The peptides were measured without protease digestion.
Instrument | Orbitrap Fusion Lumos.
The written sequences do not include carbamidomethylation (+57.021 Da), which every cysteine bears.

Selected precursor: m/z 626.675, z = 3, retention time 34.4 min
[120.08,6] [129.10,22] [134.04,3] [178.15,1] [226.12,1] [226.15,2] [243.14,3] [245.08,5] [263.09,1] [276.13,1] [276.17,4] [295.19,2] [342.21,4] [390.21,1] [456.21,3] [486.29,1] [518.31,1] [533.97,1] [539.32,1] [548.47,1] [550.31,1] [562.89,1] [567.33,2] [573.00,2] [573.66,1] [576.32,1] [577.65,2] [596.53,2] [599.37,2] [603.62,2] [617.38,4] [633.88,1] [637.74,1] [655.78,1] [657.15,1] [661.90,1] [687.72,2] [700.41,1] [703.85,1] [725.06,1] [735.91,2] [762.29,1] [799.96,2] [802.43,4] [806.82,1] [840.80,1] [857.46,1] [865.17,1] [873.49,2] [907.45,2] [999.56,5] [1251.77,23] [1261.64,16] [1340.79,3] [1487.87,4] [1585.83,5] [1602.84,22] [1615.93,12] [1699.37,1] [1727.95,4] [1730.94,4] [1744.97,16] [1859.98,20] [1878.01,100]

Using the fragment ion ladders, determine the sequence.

For the precursor at m/z 626.675 in charge state 3+, the neutral mass is 1877.003 Da.

y ladder, starting at 19.018 for water plus a proton, read from the C-terminus:
y1 134.04: +115.02 = D
y2 263.09: +129.05 = E
y? 907.45: +644.36 = a gap of unknown composition
y? 1261.64: +354.19 = a gap of unknown composition
y? 1602.84: +341.20 = a gap of unknown composition
y? 1730.94: +128.10 = K
End of the y ladder to MH+: 147.07 = F

b series | from N-terminus | start H+ (1.007):
b2 276.17: +275.16 = possibly F + K
b3 390.21: +114.04 = N
b4 518.31: +128.10 = K
b5 617.38: +99.07 = V
b? 1340.79: +723.41 = a gap of unknown composition
b? 1487.87: +147.08 = F
b? 1615.93: +128.06 = Q
b? 1744.97: +129.04 = E
Between the last b ion and the whole peptide (MH+ - H2O): 115.03 = D

Given the precursor mass, the b ion at 1340.79 and the y ion at 907.45 break bonds that are 369.22 apart: a gap of unknown composition

The steps fix FKNKV(354.19 Da)(369.22 Da)FQED, where a mass stands for residues that they leave open.

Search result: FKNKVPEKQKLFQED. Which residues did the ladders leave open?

The gap of 354.19 is PEK, calculated 354.190.
The gap of 369.22 is QKL, calculated 369.238.
Calculated mass 1877.005 Da; observed 1877.003 Da.

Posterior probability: 99%
Explained peaks: y1 +D = 134.04; y2 +E = 263.09; y7 = 907.45; y10 +PEK = 1261.64; y13 +NKV = 1602.84; y14 +K = 1730.94; y14^3 = 577.65; b2 +FK = 276.17; b3 +N = 390.21; b4 +K = 518.31; b5 +V = 617.38; b8^2 +PEK = 486.29; b9^2 +Q = 550.31; b11 +KL = 1340.79; b12 +F = 1487.87; b13 +Q = 1615.93; b14 +E = 1744.97; y2-18 = 245.08; y13-17 = 1585.83; y14-17^2 = 857.46; b5-18 = 599.37; b11-18^2 = 661.90; b13-17^2 = 799.96; b14-17 = 1727.95; precursor = 1878.01; int NKV = 342.21; F immonium = 120.08